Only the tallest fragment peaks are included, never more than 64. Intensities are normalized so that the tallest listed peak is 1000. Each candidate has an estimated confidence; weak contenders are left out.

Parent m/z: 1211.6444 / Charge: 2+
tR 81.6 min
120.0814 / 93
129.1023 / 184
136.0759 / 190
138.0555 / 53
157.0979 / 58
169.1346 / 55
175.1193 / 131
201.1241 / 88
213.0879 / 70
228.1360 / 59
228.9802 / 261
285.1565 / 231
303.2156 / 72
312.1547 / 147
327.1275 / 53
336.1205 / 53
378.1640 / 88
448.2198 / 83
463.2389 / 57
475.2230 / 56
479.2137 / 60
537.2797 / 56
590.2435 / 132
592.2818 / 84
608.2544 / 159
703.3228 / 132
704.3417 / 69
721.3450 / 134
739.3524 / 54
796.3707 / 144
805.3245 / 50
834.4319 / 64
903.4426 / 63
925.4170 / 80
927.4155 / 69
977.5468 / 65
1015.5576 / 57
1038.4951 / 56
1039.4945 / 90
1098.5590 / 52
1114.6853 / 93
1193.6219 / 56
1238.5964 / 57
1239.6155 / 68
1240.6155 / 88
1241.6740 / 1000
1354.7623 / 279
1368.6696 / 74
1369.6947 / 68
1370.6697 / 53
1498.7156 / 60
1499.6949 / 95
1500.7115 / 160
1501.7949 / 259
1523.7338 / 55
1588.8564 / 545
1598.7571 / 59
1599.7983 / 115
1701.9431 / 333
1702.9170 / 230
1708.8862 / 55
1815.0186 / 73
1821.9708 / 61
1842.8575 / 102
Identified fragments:
120.0814	F immonium
136.0759	Y immonium
175.1193	y1
201.1241	TV internal
213.0879	b2-H2O
303.2156	y2
312.1547	b3-H2O
378.1640	VYD internal
475.2230	b4-H2O
479.2137	TVYD internal
590.2435	b5-H2O
608.2544	b5
703.3228	b6-H2O
721.3450	b6
834.4319	b7
903.4426	b8-H2O
1241.6740	y10
1354.7623	y11
1588.8564	y13
1701.9431	y14
1815.0186	y15
Peptide candidates:
1. ETVYDIISFIPEVIEELEKR, probability 90%
Modified residues: none
Elemental formula: C111H176N24O36
Calculated monoisotopic mass: 2421.2679 Da
Mass error: +2.6 ppm
Intensity explained: 50%
Bonds covered: 7 of 19
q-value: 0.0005

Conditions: Peptides were generated by digestion with trypsin. Fragmentation was carried out by HCD, with Orbitrap Exploris 480 as the instrument.